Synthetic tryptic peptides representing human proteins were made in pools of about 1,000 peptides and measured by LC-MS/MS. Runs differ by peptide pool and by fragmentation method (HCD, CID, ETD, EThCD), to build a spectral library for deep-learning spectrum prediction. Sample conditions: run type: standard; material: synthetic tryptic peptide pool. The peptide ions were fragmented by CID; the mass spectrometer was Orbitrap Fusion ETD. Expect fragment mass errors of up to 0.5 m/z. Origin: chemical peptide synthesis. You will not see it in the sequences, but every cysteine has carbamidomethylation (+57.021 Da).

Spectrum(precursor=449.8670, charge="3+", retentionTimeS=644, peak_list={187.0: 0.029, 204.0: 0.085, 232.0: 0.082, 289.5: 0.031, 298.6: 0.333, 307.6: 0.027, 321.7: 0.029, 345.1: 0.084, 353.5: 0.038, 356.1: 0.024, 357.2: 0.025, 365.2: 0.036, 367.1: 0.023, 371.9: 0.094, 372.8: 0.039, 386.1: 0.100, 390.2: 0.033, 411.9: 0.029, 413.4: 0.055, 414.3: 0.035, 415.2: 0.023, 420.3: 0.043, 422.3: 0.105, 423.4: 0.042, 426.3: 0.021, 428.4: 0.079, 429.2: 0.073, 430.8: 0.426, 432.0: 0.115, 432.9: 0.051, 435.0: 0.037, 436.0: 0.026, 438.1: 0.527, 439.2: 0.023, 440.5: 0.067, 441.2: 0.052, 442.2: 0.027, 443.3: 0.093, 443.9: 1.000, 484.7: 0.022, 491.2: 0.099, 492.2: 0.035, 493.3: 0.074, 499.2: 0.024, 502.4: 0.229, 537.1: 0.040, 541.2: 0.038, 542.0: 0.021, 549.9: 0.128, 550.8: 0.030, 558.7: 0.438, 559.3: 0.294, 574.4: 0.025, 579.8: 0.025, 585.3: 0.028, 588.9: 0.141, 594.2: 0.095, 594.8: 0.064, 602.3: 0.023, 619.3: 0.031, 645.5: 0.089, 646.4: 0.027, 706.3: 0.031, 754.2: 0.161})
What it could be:
  CALCHSQTNTR [99%]
Mods: only the fixed ones
Monoisotopic mass: 1346.5820 Da
Explained intensity: 39%
Neutral mass: 1346.579 Da
What each peak is:
a2	204.0
b2	232.0
b3	345.1
y3	390.2
y7++	422.3
prec-H2O+++	443.9
y4	491.2
y4 isotope	492.2
y8++	502.4
y9-H2O++	549.9
y9++	558.7
y10++	594.2
y5	619.3
y6	706.3